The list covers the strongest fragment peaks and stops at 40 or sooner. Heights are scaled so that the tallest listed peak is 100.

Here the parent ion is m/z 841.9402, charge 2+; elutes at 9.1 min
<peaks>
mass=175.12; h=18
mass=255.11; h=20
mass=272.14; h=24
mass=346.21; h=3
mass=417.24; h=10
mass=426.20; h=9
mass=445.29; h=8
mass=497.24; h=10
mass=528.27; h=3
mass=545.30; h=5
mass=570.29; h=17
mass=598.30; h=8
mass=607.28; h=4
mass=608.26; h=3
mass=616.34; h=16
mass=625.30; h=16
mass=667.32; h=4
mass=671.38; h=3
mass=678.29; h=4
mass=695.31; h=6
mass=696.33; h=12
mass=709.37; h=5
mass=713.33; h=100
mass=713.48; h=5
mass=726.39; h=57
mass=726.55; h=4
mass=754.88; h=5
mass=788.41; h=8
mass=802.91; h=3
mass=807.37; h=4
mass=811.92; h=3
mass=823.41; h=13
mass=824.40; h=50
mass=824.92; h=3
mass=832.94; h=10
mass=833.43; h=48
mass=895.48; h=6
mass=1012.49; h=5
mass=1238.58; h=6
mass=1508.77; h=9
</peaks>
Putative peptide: RVNAFAESHPEAAKR
Probability correct: 90%
Other candidates: nothing close
Monoisotopic mass: 1681.8649 Da | Mass error: +0.6 ppm | Explained intensity: 21% | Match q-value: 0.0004 | From protein: LL-diaminopimelate aminotransferase (Amuc_1185, B2URC5) | Residues: 141-155 | Measured neutral mass: 1681.866 Da | Stretches of unproven order: R1-E7, S8-H9, P10-E11, A12-K14
Interpreted peaks:
- y1, 175.12
- y4, 445.29
- y6, 671.38
- b14²⁺, 754.88
- b7, 788.41
- precursor-NH3²⁺, 833.43
- y8, 895.48
- b9, 1012.49
- b11, 1238.58
- b14, 1508.77

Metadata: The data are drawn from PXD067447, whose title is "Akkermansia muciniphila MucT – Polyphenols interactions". Sample source (organism): Akkermansia muciniphila ATCC BAA-835. Digestion protease: trypsin. The measurements used Orbitrap Exploris 480 as the mass spectrometer and HCD for fragmentation.